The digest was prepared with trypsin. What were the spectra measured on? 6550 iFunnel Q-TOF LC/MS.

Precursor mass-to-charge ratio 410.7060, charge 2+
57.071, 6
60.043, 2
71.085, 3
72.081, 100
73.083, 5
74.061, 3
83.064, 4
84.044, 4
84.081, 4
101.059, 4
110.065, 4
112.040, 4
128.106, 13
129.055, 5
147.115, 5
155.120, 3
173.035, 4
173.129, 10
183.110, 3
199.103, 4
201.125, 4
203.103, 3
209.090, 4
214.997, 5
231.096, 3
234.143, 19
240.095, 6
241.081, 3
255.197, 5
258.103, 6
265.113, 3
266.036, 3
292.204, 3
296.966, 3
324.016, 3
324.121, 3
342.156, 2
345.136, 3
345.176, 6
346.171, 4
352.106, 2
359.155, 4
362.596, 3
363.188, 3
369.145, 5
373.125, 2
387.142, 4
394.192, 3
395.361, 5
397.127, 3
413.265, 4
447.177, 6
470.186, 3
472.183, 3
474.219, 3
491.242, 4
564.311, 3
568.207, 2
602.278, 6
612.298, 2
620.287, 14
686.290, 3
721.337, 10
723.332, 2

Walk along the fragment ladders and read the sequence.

Given a precursor m/z of 410.7060 and a charge of 2+, the neutral mass equals 819.397 Da.

Series: y; read from: C-terminus; start: water plus a proton (19.018):
y1 147.115: +128.097 = K
y2 234.143: +87.028 = S
y3 363.188: +129.045 = E
y4 491.242: +128.054 = Q
y5 620.287: +129.045 = E
y6 721.337: +101.050 = T
From the last y ion to the whole peptide (MH+): 99.07 = V

The matched peptide is VTEQESK, calculated mass 819.397 Da.

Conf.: 99%
Fragment ions:
m/z 72.08: immonium V
m/z 73.08: immonium V+i
m/z 74.06: immonium T
m/z 84.04: immonium E-H2O
m/z 84.08: immonium K-NH3
m/z 147.12: y1
m/z 173.13: a2
m/z 183.11: b2-H2O
m/z 201.13: b2
m/z 203.10: int(TE-CO)
m/z 231.10: int(TE)
m/z 234.14: y2
m/z 345.18: y3-H2O
m/z 359.16: int(TEQ)
m/z 363.19: y3
m/z 474.22: y4-NH3
m/z 491.24: y4
m/z 602.28: y5-H2O
m/z 620.29: y5
m/z 721.34: y6